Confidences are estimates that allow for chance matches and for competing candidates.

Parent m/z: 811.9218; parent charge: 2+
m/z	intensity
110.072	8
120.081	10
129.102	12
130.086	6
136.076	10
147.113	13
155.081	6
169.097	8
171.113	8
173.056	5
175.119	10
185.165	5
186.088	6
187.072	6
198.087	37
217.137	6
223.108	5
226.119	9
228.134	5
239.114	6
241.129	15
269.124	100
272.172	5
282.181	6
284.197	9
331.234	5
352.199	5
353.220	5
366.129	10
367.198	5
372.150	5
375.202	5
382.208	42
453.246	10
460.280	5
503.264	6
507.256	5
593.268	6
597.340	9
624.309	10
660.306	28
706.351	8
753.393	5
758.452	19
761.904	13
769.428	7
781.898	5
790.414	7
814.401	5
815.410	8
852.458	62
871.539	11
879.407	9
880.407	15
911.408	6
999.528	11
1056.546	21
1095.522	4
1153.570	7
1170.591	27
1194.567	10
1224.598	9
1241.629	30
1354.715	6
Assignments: 147.113: y1 | 331.234: y3 | 460.280: y4 | 597.340: y5 | 852.458: y8 | 999.528: y9 | 1056.546: y10 | 1170.591: y11 | 1241.629: y12 | 1354.715: y13 | 761.904: y15++ | 198.087: b2 | 269.124: b3 | 382.208: b4 | 453.246: b5 | 624.309: b7 | 129.102: y1-H2O | 130.086: y1-NH3 | 1153.570: y11-NH3 | 1224.598: y12-NH3 | 753.393: y15-NH3++ | 241.129: a3 | 169.097: internal PA | 186.088: internal AN | 282.181: internal PAL | 353.220: internal PALA | 593.268: internal PSAHEA | 110.072: immonium H | 120.081: immonium F
Top candidate: [Carbamyl]-GPALANGFPSAHEALK
Chance of being right: 0.99
Modifications: carbamylation on the N-terminus | Chemical formula: C72H111N21O22 | Monoisotopic mass: 1621.8213 Da | Precursor error: +4.8 ppm | Matched intensity: 65% | Protein's organism: Homo sapiens | Neutral mass: 1621.829 Da

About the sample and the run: Organism(s): Homo sapiens. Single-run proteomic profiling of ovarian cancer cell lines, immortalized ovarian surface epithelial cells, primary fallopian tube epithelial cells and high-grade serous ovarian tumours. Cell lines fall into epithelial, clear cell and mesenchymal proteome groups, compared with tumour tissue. Sample conditions: material: cell line; strain: SNU119. The digest was prepared with trypsin. Precursors were fragmented using HCD.